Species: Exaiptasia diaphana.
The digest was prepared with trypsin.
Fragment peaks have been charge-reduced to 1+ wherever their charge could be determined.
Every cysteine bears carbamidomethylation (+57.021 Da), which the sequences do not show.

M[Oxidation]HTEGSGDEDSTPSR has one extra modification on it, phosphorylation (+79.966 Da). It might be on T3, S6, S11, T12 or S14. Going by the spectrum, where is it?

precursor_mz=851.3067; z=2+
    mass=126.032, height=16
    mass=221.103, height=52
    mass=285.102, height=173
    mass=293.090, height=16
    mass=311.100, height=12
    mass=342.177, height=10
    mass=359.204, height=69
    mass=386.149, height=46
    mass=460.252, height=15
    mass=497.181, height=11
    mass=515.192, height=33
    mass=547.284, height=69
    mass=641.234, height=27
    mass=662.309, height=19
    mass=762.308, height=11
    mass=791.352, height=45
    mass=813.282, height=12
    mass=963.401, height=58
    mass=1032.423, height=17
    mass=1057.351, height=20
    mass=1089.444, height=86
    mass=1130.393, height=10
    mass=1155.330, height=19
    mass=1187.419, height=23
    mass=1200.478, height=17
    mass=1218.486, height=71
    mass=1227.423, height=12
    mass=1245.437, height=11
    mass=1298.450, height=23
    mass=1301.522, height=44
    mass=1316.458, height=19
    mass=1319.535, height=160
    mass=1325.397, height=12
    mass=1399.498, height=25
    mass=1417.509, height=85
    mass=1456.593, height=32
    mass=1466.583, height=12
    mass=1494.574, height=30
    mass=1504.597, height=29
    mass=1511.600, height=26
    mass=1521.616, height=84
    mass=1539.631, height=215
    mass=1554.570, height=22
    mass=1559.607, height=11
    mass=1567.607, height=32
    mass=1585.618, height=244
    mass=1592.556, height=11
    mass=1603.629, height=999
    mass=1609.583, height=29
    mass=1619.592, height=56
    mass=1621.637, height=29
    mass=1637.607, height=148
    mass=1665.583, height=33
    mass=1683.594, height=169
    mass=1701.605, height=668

With the modification at S6, the peptide reads M[Oxidation]HTEGS[Phospho]GDEDSTPSR. Placement on S6 fits b3 at 386.149, b4 at 515.192 and y11 at 1187.419; placement on T3 does not. Agreement with y5 at 547.284, y7 at 791.352 and y9 at 963.401 is found for S6 but not for S11. Ion(s) y5 at 547.284, y7 at 791.352 and y9 at 963.401: match for S6, no match for T12.

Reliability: confident
Fragment annotation: 359.204 -> y3, 460.252 -> y4, 547.284 -> y5, 662.309 -> y6, 791.352 -> y7, 963.401 -> y9, 1130.393 -> y10, 1187.419 -> y11, 1316.458 -> y12, 1417.509 -> y13, 1554.570 -> y14, 285.102 -> b2, 386.149 -> b3, 515.192 -> b4, 1155.330 -> b10, 342.177 -> y3-NH3, 1032.423 -> y10-H3PO4, 1089.444 -> y11-H3PO4, 1218.486 -> y12-H3PO4, 1298.450 -> y12-H2O, 1319.535 -> y13-H3PO4, 1399.498 -> y13-H2O, 1456.593 -> y14-H3PO4, 221.103 -> b2-CH4SO, 497.181 -> b4-H2O, 641.234 -> b6-H3PO4, 813.282 -> b8-H3PO4, 1057.351 -> b10-H3PO4, 1245.437 -> b12-H3PO4, 1325.397 -> b12-H2O, 1701.605 -> p